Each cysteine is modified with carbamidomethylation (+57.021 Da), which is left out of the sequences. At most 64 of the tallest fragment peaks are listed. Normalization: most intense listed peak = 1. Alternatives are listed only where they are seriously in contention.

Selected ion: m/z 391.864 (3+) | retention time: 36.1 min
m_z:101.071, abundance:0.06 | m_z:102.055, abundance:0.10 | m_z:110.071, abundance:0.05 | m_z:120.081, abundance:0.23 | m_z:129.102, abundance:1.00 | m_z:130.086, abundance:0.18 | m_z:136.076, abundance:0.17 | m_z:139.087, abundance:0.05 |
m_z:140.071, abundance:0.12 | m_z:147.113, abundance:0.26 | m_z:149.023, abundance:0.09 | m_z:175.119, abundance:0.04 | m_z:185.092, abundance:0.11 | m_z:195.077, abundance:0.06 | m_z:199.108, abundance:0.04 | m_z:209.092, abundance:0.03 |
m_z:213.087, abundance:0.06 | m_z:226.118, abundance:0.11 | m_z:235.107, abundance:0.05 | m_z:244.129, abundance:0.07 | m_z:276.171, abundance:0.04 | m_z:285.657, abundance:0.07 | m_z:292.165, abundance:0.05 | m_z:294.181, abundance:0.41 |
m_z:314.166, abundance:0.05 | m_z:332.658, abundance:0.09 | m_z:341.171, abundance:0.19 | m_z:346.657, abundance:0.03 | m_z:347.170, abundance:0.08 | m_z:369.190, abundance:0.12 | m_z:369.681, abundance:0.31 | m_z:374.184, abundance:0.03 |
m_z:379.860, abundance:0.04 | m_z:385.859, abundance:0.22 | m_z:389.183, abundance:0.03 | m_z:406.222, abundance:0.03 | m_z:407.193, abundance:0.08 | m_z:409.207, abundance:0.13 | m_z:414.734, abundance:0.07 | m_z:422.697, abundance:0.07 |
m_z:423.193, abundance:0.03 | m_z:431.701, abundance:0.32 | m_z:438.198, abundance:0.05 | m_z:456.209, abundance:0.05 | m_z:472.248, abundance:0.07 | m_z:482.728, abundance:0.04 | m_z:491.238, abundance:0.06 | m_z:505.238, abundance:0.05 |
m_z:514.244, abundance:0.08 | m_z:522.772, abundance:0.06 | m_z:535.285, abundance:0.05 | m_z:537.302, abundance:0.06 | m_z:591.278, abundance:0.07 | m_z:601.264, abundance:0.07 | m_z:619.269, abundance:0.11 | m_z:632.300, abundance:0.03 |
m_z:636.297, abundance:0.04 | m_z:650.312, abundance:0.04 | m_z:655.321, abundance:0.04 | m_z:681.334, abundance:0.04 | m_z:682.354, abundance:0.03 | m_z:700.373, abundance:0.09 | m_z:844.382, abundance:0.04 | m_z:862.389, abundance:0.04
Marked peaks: 129.102 -> y1-18, 294.181 -> y2, 431.701 -> b7-18^2, 147.113 -> y1, 120.081 -> F immonium, 385.859 -> parent-18^3, 130.086 -> y1-17, 136.076 -> Y immonium, 409.207 -> y3, 619.269 -> b5-18, 102.055 -> a1, 700.373 -> y5, 514.244 -> b8^2, 407.193 -> internal DKY, 414.734 -> y6^2, 472.248 -> y7^2, 244.129 -> internal DK, 537.302 -> y4, 213.087 -> b2-18, 522.772 -> y8^2, 505.238 -> b8-18^2, 535.285 -> internal DKYK, 292.165 -> internal KY, 456.209 -> b4-18, 276.171 -> y2-18, 862.389 -> b7-18, 406.222 -> y6-17^2, 374.184 -> b6-18^2, 682.354 -> y5-18
Ranked matches:
- ETDKYKDFK | 99%
Theoretical neutral mass: 1172.5714 Da
Intensity explained: 63%
Cleavages seen: 8 of 8
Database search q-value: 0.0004
Organism: Saccharomyces cerevisiae
Measured neutral mass: 1172.570 Da

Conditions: The analysed material came from Saccharomyces cerevisiae. Sample conditions: material: mitochondria. Cleavage enzyme: trypsin. Source instrument: Orbitrap Exploris 480.